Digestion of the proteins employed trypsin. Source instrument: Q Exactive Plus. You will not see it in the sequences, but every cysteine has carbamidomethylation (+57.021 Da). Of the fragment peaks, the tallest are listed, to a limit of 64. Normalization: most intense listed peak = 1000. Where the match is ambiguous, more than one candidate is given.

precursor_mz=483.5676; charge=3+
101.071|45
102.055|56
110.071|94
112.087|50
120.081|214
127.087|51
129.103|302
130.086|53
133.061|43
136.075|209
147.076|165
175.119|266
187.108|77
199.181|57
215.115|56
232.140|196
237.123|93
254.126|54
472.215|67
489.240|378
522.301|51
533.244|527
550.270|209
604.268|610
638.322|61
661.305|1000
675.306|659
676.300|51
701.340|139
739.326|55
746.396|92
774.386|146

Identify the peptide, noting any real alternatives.
NRFDQIADQEGR (prob. 0.99)

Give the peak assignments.
661.305	b5
675.306	y6
604.268	y5
533.244	b4
489.240	y4
175.119	y1
120.081	imm. F
232.140	y2
774.386	b6
746.396	a6
472.215	y4-NH3
102.055	imm. E
215.115	y2-NH3
254.126	b2-NH3
112.087	imm. R-NH3
101.071	imm. Q

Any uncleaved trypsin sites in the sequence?
The missed-cleavage count is 1, with no cut after R2.

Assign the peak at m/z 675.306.
At m/z 675.306: y6, corresponding to the last 6 residues (ADQEGR), charge 1+.